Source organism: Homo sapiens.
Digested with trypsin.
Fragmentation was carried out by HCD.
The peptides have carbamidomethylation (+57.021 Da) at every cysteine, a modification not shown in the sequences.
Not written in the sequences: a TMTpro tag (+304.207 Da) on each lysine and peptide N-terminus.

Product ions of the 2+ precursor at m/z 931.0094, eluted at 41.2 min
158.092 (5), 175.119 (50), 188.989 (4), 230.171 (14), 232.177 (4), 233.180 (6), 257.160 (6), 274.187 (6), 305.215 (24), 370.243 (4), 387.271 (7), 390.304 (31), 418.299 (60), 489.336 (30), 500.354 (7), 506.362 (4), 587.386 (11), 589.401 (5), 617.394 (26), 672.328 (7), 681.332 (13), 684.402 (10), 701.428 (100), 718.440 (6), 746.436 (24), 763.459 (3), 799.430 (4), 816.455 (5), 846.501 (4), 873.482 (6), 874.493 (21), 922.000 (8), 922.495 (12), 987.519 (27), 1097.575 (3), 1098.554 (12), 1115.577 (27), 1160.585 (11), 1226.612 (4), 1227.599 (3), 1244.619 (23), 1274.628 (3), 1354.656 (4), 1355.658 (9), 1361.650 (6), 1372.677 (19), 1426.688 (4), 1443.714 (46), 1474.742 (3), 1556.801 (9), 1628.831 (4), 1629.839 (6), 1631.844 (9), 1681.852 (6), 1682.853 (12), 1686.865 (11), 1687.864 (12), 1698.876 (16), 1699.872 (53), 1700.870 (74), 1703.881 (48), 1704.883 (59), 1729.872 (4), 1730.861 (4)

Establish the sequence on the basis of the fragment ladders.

Precursor record: m/z 931.0094 | charge 2+ | neutral mass 1860.004 Da.

Start at 19.018 (water plus a proton) and follow the y series from the C-terminus:
y1 175.119: +156.101 = R
y2 274.187: +99.068 = V
y3 387.271: +113.084 = L/I
y4 500.354: +113.083 = L/I
y5 587.386: +87.032 = S
y6 701.428: +114.042 = N
y7 816.455: +115.027 = D
y8 873.482: +57.027 = G
y? 987.519: +114.037 = a mass that would fit N, or G + G
y? 1115.577: +128.058 = Q
y? 1244.619: +129.042 = E
y? 1372.677: +128.058 = Q
y? 1443.714: +71.037 = A
The gap from the last y ion to the whole peptide (MH+) is 417.30, which corresponds to L/I with the terminal +304.21

Starting from a proton (1.007), the b series reads from the N-terminus:
b1 418.299: +417.292 = L/I with the terminal +304.21
b2 489.336: +71.037 = A
b3 617.394: +128.058 = Q
b4 746.436: +129.042 = E
b5 874.493: +128.057 = Q
b? 1160.585: +286.092 = a stretch that the mass alone does not identify
b? 1274.628: +114.043 = N
b? 1361.650: +87.022 = S
b? 1474.742: +113.092 = L/I
Remainder from the last b ion to MH+ minus water: 368.26 = a stretch that the mass alone does not identify

From these steps alone: LAQEQ[gap 114.037]GDNSLLVR. Read L as L or I.

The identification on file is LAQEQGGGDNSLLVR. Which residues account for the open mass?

Gap 114.037 -> GG (114.043)
The peptide's calculated mass is 1860.003 Da.

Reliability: secure, 99%
Assigned peaks:
ion	m/z
y1	175.12
y2	274.19
y3	387.27
y4	500.35
y5	587.39
y6	701.43
y7	816.46
y8	873.48
y10	987.52
y11	1115.58
y12	1244.62
y13	1372.68
y14	1443.71
b1	418.30
b2	489.34
b3	617.39
b4	746.44
b5	874.49
b9	1160.59
b10	1274.63
b11	1361.65
b12	1474.74
y1-NH3	158.09
y2-NH3	257.16
y3-NH3	370.24
y6-NH3	684.40
y7-NH3	799.43
y11-H2O	1097.58
y11-NH3	1098.55
y12-H2O	1226.61
y12-NH3	1227.60
y13-H2O	1354.66
y13-NH3	1355.66
y14-NH3	1426.69
a1	390.30
a3	589.40
a4	718.44
a5	846.50
precursor-H2O^2+	922.00
precursor-NH3^2+	922.50
tag ion	305.22